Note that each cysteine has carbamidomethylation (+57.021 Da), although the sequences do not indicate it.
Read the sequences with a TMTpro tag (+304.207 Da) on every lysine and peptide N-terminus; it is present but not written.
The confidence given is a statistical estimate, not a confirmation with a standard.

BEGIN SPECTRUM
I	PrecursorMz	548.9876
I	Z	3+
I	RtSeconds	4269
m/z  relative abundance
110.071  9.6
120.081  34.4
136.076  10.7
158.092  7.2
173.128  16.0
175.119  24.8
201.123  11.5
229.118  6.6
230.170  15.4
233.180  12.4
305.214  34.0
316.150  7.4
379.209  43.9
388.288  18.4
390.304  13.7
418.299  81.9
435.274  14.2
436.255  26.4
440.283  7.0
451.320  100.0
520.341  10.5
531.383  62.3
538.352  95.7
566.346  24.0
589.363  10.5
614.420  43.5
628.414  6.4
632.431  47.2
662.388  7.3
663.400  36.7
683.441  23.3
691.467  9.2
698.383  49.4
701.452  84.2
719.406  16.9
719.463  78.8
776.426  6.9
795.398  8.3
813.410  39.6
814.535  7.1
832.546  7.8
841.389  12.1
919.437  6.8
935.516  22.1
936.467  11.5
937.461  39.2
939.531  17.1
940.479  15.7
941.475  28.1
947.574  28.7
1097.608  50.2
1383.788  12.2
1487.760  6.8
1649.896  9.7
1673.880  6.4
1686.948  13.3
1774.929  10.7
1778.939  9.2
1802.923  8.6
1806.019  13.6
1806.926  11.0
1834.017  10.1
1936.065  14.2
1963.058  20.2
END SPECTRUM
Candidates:
  LLTSLDCSK	0.99
Modifications: only the fixed ones | Molecular formula: C59[13C]14H127N13[15N]4O22S | Mass error: -0.2 ppm | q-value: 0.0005 | Protein match: Potassium channel tetramerization domain containing 4 (Kctd4, D3ZXL9) | Location: 238-246 | Protein's organism: Rattus norvegicus | Neutral mass: 1643.941 Da
Peaks accounted for:
173.128	int. SL-CO
201.123	int. SL
229.118	int. LD
305.214	whole tag
316.150	int. SLD
390.304	a1+
418.299	b1+
451.320	y1+
520.341	y2-H2O+
531.383	b2+
538.352	y2+
614.420	b3-H2O+
632.431	b3+
691.467	a4+
698.383	y3+
701.452	b4-H2O+
719.463	b4+
795.398	y4-H2O+
813.410	y4+
814.535	b5-H2O+
832.546	b5+
947.574	b6+

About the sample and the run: The sample derives from Rattus norvegicus. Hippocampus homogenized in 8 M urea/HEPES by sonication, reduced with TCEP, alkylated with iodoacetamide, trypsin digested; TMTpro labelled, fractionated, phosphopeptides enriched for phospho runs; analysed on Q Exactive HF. Recorded for this sample: material: hippocampus; time: aged (70 weeks old at start); tmt mix: ethanol gavage and water gavage rats; fraction: 14. Protein digestion was performed with trypsin. MS used: Q Exactive HF.